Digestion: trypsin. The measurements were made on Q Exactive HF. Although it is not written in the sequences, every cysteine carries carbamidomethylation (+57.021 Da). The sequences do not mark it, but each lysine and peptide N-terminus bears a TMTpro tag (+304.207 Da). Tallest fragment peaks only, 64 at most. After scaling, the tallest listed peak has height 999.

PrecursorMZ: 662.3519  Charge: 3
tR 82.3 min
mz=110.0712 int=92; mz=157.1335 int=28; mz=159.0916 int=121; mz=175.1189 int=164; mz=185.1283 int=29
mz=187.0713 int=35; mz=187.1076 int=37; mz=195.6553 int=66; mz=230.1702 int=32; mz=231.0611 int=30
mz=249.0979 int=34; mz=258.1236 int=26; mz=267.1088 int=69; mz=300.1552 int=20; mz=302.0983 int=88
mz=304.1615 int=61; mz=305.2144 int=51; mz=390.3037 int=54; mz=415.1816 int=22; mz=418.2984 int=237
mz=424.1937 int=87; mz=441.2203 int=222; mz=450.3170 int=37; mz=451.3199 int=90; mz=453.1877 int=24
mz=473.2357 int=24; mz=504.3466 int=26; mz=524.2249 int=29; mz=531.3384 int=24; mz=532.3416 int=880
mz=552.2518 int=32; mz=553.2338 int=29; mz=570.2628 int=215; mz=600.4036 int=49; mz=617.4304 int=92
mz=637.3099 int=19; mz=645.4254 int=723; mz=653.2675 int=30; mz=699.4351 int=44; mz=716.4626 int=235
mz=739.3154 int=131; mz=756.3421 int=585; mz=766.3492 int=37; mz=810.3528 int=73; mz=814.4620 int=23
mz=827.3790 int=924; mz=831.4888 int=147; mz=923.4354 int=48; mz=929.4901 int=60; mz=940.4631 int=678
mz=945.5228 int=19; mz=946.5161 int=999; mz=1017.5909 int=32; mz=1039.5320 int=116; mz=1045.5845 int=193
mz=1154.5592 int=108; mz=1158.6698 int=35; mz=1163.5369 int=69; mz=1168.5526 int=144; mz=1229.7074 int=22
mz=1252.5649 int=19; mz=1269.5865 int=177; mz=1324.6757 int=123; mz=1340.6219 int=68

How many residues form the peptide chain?
14 residues long.

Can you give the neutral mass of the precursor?
1984.034 Da, where the mass equals 3 times (m/z − 1.00728).

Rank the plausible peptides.
INLADDVLAWEHER 99%

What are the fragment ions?
110.07 (immonium H), 157.13 (int LA-CO), 159.09 (immonium W), 175.12 (y1), 185.13 (int LA), 187.07 (int AD), 231.06 (int DD), 249.10 (int EH-H2O), 258.12 (int AW), 267.11 (int EH), 300.16 (int LAD), 302.10 (int ADD), 304.16 (y2), 305.21 (cleaved tag), 390.30 (a1), 415.18 (int LADD), 418.30 (b1), 424.19 (y3-NH3), 441.22 (y3), 453.19 (int WEH), 504.35 (a2), 524.22 (int AWEH), 532.34 (b2), 552.25 (y4-H2O), 553.23 (y4-NH3), 570.26 (y4), 617.43 (a3), 645.43 (b3), 699.44 (b4-NH3), 716.46 (b4), 739.32 (y5-NH3), 756.34 (y5), 810.35 (y6-NH3), 814.46 (b5-NH3), 827.38 (y6), 831.49 (b5), 923.44 (y7-NH3), 929.49 (b6-NH3), 940.46 (y7), 946.52 (b6), 1017.59 (a7), 1039.53 (y8), 1045.58 (b7), 1154.56 (y9), 1158.67 (b8), 1229.71 (b9), 1252.56 (y10-NH3), 1269.59 (y10), 1340.62 (y11)